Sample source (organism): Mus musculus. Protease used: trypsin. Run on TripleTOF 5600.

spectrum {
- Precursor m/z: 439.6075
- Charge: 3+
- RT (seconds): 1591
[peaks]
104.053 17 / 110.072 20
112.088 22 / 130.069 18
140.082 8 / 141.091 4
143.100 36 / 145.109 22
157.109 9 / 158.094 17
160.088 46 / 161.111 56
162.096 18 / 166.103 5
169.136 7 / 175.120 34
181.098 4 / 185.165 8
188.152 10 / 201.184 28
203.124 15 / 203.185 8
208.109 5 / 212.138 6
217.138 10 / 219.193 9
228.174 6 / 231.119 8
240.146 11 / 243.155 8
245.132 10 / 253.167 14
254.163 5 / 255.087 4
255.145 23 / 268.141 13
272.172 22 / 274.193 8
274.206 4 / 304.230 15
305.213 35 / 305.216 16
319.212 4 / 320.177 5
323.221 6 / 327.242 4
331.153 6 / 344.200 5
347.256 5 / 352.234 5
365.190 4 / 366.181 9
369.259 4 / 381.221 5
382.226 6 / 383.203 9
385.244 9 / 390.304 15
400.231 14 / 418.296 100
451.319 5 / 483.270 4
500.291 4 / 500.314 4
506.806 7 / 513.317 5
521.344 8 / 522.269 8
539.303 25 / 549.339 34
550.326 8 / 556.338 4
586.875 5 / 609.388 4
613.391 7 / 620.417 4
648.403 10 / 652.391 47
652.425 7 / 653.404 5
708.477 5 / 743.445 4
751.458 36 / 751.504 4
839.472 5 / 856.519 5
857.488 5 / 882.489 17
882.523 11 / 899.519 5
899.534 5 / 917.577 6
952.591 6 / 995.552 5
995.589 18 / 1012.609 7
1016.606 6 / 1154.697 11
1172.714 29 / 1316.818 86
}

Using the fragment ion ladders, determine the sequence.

Neutral mass 1315.801 Da (precursor m/z 439.6075, 3+).

Beginning at water plus a proton (19.018), read the y ions from the C-terminus:
y1 175.120: +156.102 = R
y2 272.172: +97.052 = P
y3 400.231: +128.059 = Q
y4 556.338: +156.107 = R
y ion 899.519: +343.181 = an unassigned stretch
Interval from the last y ion to the full peptide (MH+): 417.29 = L/I with the terminal +304.21

The b ions, taken from the N-terminus, build up from a proton (1.007):
b1 418.296: +417.289 = L/I with the terminal +304.21
b2 549.339: +131.043 = M
b3 648.403: +99.064 = V
b5 917.577: +269.174 = maybe L/I + R; order not shown
From the last b ion to the whole peptide (MH+ - H2O): 381.22 = an unassigned stretch

From b 648.403, y 556.338 and the neutral mass: 113.07 = L/I

The peptide that matches is (+304.21)-LMVLRQPR, with a calculated mass of 1315.807 Da. Caveat: nothing in these steps tells L from I.

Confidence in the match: high
Explained peaks:
m/z 104.053: imm(M)
m/z 112.088: imm(R-NH3)
m/z 157.109: y1-H2O
m/z 158.094: y1-NH3
m/z 175.120: y1
m/z 254.163: y2-H2O
m/z 255.145: y2-NH3
m/z 272.172: y2
m/z 305.213: tag ion
m/z 344.200: internal MVL
m/z 369.259: internal VLR
m/z 383.203: y3-NH3
m/z 390.304: a1
m/z 400.231: y3
m/z 418.296: b1
m/z 521.344: a2
m/z 539.303: y4-NH3
m/z 549.339: b2
m/z 556.338: y4
m/z 620.417: a3
m/z 648.403: b3
m/z 652.391: y5-NH3
m/z 751.458: y6-NH3
m/z 882.489: y7-NH3
m/z 899.519: y7
m/z 917.577: b5
m/z 1316.818: precursor